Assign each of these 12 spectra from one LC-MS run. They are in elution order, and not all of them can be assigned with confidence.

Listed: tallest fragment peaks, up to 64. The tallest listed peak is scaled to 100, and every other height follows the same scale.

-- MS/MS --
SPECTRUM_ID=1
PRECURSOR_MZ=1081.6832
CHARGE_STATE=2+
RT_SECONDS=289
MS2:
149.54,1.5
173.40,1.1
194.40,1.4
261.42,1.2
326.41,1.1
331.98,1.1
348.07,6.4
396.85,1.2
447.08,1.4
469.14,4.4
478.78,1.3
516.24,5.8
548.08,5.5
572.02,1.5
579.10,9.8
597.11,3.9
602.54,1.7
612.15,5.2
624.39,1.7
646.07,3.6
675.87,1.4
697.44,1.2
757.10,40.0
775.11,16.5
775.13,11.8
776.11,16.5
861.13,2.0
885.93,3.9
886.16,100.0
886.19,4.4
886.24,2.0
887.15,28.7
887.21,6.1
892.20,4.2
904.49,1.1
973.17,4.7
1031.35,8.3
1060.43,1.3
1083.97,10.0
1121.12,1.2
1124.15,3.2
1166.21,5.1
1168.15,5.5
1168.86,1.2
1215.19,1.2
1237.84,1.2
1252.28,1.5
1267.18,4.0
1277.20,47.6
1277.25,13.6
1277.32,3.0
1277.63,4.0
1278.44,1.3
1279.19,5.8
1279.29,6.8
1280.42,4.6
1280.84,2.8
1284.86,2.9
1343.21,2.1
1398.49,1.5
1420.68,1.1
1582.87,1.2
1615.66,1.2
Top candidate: unassigned
Measured neutral mass: 2161.352 Da

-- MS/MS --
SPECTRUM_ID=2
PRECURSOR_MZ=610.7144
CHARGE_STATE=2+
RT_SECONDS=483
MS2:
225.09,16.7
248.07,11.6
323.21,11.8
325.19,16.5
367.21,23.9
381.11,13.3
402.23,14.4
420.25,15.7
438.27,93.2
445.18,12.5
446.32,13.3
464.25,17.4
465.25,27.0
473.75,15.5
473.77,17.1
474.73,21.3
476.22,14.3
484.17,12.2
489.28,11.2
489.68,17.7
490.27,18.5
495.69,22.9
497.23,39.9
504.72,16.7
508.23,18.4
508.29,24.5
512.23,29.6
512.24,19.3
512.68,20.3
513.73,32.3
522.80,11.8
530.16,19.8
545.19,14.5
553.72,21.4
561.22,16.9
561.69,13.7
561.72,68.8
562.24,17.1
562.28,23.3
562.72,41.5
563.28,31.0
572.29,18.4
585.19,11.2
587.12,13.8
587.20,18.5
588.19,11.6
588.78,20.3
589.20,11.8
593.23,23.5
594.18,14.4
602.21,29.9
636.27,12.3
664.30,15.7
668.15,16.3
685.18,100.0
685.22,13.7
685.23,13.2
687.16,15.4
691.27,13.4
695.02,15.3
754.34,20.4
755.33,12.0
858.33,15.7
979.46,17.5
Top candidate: not identified
Measured neutral mass: 1219.414 Da

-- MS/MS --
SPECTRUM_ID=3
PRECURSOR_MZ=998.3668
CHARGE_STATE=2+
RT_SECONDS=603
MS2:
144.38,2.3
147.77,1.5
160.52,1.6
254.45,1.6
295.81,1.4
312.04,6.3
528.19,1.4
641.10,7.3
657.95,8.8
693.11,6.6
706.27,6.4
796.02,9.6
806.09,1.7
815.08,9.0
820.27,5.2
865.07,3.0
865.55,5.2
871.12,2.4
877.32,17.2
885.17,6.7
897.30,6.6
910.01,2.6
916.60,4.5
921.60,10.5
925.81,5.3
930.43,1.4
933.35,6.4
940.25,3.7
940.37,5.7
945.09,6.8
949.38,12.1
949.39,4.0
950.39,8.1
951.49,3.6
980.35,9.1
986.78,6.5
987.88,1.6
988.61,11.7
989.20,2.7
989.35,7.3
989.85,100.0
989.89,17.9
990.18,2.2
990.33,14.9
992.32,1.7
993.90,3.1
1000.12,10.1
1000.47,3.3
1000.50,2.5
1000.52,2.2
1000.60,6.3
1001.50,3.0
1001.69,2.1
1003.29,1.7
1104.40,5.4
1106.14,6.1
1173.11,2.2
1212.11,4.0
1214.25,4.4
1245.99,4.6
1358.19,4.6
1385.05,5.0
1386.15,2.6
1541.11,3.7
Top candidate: unknown
Measured neutral mass: 1994.719 Da

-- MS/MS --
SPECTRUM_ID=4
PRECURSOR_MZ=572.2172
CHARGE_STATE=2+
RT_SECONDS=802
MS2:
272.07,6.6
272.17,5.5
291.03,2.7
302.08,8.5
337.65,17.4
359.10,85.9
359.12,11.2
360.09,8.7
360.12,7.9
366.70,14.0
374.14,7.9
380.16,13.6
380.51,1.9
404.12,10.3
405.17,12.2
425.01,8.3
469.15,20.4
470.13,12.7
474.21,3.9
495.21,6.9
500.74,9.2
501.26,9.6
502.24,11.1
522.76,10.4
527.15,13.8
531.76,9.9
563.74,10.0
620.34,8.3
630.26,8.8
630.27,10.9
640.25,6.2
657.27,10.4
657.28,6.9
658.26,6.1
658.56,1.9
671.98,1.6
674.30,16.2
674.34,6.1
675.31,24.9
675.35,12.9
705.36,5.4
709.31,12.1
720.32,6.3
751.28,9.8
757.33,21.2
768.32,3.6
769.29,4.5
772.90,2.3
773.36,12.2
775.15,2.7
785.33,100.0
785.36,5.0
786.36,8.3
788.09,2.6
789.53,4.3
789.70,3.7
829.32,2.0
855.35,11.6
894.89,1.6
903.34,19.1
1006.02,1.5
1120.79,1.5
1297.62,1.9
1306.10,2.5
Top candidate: no peptide assigned
Measured neutral mass: 1142.420 Da

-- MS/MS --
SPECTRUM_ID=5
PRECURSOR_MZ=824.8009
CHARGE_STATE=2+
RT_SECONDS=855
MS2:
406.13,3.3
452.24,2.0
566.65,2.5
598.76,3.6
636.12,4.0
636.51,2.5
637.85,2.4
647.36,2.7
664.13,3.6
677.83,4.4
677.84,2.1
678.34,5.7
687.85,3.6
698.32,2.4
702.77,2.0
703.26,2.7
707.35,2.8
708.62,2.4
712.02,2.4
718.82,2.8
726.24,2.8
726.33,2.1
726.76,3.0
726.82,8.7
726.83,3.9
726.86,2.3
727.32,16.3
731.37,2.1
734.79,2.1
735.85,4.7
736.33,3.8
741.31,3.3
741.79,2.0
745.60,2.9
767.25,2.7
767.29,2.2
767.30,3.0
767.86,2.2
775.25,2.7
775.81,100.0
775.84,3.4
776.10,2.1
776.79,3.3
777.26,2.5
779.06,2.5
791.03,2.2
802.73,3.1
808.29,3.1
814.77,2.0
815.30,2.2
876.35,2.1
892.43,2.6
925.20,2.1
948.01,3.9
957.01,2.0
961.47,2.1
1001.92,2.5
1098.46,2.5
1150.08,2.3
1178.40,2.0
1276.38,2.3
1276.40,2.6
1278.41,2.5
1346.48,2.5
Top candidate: no confident match
Measured neutral mass: 1647.587 Da

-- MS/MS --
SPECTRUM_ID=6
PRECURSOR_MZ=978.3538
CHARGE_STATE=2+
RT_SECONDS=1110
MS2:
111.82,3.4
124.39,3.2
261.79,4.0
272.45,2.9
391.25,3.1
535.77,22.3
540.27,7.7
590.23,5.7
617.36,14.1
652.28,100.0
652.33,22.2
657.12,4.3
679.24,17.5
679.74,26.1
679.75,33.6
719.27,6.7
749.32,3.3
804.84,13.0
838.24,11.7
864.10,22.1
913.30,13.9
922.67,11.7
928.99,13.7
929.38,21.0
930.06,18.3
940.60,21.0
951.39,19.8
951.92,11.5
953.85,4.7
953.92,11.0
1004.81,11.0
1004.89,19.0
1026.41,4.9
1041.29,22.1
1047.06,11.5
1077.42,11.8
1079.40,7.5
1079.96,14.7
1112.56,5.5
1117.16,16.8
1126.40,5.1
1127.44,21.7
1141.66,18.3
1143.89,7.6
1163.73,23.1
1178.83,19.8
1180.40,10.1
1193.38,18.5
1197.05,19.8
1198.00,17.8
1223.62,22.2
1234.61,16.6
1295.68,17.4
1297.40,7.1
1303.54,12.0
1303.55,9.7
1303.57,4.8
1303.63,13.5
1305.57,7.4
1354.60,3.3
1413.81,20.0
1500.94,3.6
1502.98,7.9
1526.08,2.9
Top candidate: unassigned
Measured neutral mass: 1954.693 Da

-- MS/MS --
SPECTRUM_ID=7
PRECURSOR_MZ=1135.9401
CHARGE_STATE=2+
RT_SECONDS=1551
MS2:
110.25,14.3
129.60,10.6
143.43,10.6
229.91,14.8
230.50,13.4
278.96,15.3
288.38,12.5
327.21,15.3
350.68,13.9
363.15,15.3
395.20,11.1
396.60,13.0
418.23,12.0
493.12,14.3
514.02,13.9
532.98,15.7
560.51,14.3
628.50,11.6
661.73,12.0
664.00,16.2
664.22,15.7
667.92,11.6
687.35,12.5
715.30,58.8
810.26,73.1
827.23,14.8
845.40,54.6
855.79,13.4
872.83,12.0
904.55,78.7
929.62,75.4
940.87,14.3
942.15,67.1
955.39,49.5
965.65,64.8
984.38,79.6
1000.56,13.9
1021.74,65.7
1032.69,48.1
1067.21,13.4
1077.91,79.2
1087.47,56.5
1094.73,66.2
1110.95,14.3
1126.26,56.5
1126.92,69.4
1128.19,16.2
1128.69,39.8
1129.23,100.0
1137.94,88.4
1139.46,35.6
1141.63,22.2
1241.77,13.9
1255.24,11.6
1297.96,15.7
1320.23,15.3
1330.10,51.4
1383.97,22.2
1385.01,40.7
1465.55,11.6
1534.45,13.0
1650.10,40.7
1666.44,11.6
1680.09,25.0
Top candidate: no peptide assigned
Measured neutral mass: 2269.866 Da

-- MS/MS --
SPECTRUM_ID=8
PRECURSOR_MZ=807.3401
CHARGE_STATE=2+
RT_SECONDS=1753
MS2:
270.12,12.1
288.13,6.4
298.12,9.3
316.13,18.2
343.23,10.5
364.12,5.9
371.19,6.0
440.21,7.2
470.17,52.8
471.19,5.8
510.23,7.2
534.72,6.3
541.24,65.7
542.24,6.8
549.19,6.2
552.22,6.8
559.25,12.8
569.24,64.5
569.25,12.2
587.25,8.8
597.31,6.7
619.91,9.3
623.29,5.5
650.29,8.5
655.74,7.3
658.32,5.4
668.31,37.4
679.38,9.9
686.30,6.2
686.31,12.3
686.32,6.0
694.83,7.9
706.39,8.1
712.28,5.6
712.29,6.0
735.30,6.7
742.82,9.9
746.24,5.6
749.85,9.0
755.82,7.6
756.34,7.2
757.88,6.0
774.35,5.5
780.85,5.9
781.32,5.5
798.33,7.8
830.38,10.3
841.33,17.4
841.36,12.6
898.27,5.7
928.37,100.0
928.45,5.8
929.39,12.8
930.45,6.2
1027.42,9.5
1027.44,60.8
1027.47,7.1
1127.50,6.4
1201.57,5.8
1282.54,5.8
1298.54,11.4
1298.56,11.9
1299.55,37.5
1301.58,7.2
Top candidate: no peptide assigned
Measured neutral mass: 1612.666 Da

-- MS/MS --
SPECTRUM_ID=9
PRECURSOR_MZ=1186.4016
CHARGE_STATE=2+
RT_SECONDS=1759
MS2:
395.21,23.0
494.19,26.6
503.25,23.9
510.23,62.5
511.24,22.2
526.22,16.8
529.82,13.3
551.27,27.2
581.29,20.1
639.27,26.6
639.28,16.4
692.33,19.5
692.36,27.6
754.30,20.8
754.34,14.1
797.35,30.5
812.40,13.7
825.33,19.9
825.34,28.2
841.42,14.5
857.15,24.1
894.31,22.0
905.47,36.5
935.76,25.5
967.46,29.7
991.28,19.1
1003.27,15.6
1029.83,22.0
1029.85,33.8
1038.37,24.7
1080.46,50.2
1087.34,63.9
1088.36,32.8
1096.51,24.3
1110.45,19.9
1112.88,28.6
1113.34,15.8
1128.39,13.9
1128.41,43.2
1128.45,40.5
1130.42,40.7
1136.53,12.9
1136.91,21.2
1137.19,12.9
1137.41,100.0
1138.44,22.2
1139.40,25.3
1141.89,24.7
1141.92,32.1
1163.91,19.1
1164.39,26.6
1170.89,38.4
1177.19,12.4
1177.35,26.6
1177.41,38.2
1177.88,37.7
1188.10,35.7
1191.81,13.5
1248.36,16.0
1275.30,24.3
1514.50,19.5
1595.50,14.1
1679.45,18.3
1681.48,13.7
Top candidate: no confident match
Measured neutral mass: 2370.789 Da

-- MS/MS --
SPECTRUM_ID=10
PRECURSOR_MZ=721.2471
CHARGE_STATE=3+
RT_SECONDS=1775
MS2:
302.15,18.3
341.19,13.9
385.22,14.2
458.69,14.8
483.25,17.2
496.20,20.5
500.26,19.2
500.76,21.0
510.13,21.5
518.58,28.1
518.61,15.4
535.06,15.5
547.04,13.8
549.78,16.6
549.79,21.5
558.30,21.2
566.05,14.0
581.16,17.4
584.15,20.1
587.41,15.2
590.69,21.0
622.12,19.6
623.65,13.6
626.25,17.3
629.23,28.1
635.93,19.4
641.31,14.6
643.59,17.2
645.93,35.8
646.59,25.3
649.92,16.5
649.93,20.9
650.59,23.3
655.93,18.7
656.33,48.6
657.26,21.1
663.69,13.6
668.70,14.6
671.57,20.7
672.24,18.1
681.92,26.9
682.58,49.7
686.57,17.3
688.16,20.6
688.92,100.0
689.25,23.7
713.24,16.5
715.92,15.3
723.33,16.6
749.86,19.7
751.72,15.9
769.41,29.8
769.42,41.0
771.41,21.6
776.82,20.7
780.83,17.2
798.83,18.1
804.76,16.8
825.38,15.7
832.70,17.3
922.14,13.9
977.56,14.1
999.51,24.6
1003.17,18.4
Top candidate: unidentified
Measured neutral mass: 2160.719 Da

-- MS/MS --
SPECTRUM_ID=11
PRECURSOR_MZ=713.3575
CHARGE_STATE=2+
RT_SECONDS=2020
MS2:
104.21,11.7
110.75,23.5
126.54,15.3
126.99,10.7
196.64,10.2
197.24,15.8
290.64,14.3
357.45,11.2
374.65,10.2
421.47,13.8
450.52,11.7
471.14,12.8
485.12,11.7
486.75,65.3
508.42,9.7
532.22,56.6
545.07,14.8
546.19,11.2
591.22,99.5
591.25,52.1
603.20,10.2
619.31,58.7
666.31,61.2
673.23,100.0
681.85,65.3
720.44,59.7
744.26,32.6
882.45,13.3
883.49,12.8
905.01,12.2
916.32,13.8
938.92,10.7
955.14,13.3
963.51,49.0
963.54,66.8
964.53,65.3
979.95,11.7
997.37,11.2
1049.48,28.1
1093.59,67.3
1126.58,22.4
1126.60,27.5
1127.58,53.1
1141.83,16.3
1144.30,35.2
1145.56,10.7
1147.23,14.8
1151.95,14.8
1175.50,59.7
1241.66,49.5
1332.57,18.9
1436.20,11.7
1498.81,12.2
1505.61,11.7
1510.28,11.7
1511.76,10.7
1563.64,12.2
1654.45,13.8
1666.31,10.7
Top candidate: ANNYNEAVYLVR
Estimated confidence: 65%
Lower-ranked matches: none found
Measured neutral mass: 1424.700 Da
Ion assignments:
y(6)	720.44
y(8)	963.54
y(9)	1126.58

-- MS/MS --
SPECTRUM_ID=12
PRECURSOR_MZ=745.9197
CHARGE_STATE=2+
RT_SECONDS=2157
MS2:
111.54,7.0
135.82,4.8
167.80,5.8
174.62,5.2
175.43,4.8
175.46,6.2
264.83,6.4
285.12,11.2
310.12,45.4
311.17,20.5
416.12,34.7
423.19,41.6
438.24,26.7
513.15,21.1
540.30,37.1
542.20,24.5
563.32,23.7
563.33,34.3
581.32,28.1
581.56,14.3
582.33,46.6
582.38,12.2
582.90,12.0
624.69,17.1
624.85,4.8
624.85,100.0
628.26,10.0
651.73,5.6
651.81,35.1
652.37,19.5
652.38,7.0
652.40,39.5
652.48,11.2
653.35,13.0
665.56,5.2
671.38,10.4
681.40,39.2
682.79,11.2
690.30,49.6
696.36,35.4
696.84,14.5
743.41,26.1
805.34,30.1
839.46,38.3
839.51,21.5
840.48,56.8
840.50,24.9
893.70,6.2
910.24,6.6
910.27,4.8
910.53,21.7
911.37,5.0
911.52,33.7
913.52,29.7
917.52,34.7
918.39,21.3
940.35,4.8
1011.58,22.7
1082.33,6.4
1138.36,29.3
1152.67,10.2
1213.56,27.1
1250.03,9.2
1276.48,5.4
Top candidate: ELPAAVAPAGPASLAR
Estimated confidence: 45%
Lower-ranked matches: none found
Measured neutral mass: 1489.825 Da
Ion assignments:
b(6)-H2O	563.32
b(6)	581.32
y(14)^2	624.85
b(7)	652.37
y(7)	671.38
y(15)^2	681.40
y(9)	839.46

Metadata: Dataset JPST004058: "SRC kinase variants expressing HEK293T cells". In terms of species, the sample is from Homo sapiens. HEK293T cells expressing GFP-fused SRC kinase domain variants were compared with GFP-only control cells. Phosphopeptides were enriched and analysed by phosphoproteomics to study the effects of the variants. Conditions of this sample: strain: HEK293T; material: cell lysate; extract: TiO2 phosphopeptide enrichment. The digestion used trypsin.